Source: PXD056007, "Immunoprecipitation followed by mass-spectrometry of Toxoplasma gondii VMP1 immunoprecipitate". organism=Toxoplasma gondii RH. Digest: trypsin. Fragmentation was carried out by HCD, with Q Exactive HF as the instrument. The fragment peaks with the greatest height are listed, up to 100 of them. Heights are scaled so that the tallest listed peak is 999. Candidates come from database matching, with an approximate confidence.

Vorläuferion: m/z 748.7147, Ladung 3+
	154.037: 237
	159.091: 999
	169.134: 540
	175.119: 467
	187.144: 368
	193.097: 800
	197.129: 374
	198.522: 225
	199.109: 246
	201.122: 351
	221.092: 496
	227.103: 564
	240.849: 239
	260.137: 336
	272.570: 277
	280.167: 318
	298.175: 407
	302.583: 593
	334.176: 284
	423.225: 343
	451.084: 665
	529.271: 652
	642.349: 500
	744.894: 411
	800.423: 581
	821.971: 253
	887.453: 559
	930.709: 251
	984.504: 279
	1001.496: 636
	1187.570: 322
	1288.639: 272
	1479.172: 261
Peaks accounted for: 175.119: y1, 529.271: y5, 642.349: y6, 800.423: y8, 887.453: y9, 1001.496: y10, 1187.570: y11, 1288.639: y12, 221.092: b2, 334.176: b3, 193.097: a2, 169.134: internal-PV-CO, 197.129: internal-PV, 199.109: internal-PE-CO, 201.122: internal-VT, 227.103: internal-PE, 280.167: internal-PVT-H2O, 298.175: internal-PVT, 423.225: internal-PEPV, 159.091: imm(W)
Best candidate: GYLPEPVTVTWNSGTLTN[Ammonia-loss]GVR
Estimated confidence: leaning, 70%
Neutral mass: 2243.122 Da